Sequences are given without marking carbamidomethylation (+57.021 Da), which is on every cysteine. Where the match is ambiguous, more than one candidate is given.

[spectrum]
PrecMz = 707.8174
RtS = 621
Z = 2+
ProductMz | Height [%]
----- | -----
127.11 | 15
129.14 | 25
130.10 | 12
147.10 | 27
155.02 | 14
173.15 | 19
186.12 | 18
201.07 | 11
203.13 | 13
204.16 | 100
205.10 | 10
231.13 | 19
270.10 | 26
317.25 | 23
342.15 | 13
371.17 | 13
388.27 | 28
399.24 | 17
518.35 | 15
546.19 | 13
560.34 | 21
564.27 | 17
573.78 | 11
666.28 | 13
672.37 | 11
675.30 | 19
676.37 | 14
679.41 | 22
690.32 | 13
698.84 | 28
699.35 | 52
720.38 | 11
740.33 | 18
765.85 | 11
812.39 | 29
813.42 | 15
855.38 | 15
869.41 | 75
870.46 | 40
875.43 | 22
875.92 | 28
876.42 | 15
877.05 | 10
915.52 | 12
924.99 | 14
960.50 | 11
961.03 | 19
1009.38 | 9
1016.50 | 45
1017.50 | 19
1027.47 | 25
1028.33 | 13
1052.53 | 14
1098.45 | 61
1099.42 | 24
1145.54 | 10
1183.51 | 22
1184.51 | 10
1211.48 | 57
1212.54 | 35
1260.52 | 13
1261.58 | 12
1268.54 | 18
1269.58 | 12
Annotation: 147.10 -> y1 +K, 204.16 -> y2 +G, 317.25 -> y3 +I, 388.27 -> y4 +A, 560.34 -> y6 +GD, 675.30 -> y7 +D, 812.39 -> y8 +H, 869.41 -> y9 +G, 1016.50 -> y10 +F, 1145.54 -> y11 +E, 1260.52 -> y12 +D, 679.41 -> y13++ +P, 155.02 -> b2 +GP, 270.10 -> b3 +D, 399.24 -> b4 +E, 546.19 -> b5 +F, 740.33 -> b7 +GH, 855.38 -> b8 +D, 1027.47 -> b10 +GD, 1098.45 -> b11 +A, 1211.48 -> b12 +I, 1268.54 -> b13 +G, 129.14 -> y1-H2O, 186.12 -> y2-H2O, 1009.38 -> b10-H2O, 127.11 -> a2, 1183.51 -> a12, 698.84 -> precursor-H2O++, 813.42 -> y8 isotope, 870.46 -> y9 isotope, 1017.50 -> y10 isotope, 1028.33 -> b10 isotope, 1099.42 -> b11 isotope, 1212.54 -> b12 isotope, 1261.58 -> y12 isotope, 1269.58 -> b13 isotope
Candidate peptides: {"GPDEFGHDGDAIGK": "99%"}
Modified residues: none
Chemical formula: C60H87N17O23
Calculated monoisotopic mass: 1413.6161 Da
Bonds covered: 12 of 13
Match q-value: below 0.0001
Precursor neutral mass: 1413.620 Da

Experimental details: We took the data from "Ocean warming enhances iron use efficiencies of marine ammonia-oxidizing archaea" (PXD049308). The sample was obtained from Nitrosopumilus maritimus SCM1. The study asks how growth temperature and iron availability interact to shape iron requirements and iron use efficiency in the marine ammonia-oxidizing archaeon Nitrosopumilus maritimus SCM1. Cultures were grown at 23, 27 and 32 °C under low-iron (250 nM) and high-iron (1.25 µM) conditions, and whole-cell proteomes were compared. Conditions of this sample: strain: SCM1; material: whole cells; medium: trace metal clean medium with 1 mM ammonia. Proteolytic enzyme: trypsin. Mass spectrometer: Orbitrap Fusion. The fragment scans are low resolution (about ±0.5 m/z).